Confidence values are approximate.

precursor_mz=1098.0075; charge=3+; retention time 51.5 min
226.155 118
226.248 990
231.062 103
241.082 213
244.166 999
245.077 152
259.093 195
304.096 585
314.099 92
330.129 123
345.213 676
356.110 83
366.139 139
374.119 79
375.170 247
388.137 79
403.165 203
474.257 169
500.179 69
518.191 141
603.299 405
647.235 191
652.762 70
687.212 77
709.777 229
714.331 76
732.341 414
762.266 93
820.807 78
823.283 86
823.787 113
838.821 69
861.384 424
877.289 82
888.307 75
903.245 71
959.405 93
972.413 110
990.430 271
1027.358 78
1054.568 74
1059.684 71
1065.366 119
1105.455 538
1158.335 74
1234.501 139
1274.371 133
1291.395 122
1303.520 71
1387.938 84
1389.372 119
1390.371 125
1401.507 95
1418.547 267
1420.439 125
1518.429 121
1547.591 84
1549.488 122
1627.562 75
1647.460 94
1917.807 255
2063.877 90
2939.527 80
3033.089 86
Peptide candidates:
* GMDVDEDDS[+79.9663]DDDEEEDS[+79.9663]EDEEEEETPK, 0.99
Mods: phosphorylation on S9 and phosphorylation on S17; Theoretical neutral mass: 3291.0015 Da; Matched intensity: 76%; Bond coverage: 19 of 26; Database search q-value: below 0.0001; Order taken from the database: G1-D3, S9-D12, E15-D16, P26-K27
Peak identities: {"244.166": "y2", "345.213": "y3", "304.096": "b3", "1105.455": "y9", "861.384": "y7", "732.341": "y6", "603.299": "y5", "990.430": "y8", "1418.547": "y12-H3PO4", "375.170": "a4", "709.777": "y12-H3PO4++", "241.082": "EE-H2O internal", "403.165": "b4", "259.093": "EE internal", "647.235": "b6", "474.257": "y4", "245.077": "DE internal", "518.191": "b5", "1234.501": "y10", "1420.439": "b13-H3PO4", "1390.371": "b12 13C", "330.129": "DVD internal", "1549.488": "b14-H3PO4", "1291.395": "b12-H3PO4", "1518.429": "b13", "1389.372": "b12", "226.155": "y2-H2O", "823.787": "y13++ 13C", "972.413": "y8-H2O", "231.062": "DD internal", "1401.507": "y11", "1647.460": "b14", "762.266": "b7", "823.283": "y13++", "1547.591": "y13-H3PO4", "356.110": "DEE-H2O internal", "877.289": "b8", "388.137": "EEE internal", "374.119": "DEE internal", "714.331": "y6-H2O", "1627.562": "y13-H2O", "1303.520": "y11-H3PO4", "500.179": "b5-H2O", "838.821": "y14-H3PO4++"}

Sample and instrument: Sample: Arabidopsis thaliana. Experimental condition: strain: Col-0; genotype: wild type; material: root; treatment: abscisic acid (ABA); dose: 50 µM; time: 0 min; extract: phosphopeptide enrichment (HAMMOC). Digestion: trypsin. These are HCD spectra acquired on Q Exactive.